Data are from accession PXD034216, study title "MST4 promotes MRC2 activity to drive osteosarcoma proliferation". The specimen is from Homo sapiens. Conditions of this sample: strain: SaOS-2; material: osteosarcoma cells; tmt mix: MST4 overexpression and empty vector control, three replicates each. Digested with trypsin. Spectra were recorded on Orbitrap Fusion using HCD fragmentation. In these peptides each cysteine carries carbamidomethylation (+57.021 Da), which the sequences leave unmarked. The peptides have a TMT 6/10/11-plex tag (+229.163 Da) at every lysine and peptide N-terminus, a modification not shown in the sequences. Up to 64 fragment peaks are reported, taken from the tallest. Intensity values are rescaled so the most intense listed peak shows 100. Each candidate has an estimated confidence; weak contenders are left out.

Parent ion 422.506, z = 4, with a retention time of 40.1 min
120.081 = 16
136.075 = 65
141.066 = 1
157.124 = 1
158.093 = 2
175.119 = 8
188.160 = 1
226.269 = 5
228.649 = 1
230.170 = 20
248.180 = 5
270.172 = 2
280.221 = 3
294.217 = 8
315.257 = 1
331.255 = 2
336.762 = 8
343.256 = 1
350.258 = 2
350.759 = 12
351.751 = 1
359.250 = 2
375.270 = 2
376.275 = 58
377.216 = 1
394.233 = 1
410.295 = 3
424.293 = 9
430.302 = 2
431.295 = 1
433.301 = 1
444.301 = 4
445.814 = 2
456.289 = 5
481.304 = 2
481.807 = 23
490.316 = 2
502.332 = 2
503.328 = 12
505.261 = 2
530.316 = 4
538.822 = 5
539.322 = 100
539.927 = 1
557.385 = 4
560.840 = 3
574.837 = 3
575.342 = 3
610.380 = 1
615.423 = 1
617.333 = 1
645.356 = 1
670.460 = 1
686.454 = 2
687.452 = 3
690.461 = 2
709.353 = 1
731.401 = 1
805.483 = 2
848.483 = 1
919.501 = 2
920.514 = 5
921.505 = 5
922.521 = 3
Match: KIFDDAYK
Chance of being right: 99%
Mods: only the fixed ones | Elemental formula: C71[13C]12H130N13[15N]3O20 | Theoretical neutral mass: 1685.9961 Da | Share of listed intensity explained: 71% | Cleavages seen: 7 of 7 | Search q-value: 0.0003 | Measured neutral mass: 1685.995 Da
Assigned peaks: y1 (376.275); y2++ (270.172); y3 (610.380); b1++ (294.217); b2++ (350.759); b3++ (424.293); b4++ (481.807); b5++ (539.322); b6++ (574.837); y1-NH3 (359.250); b5-H2O++ (530.316); Imm-F (120.081); Imm-Y (136.075); cleaved tag (230.170); b6++ 13C (575.342)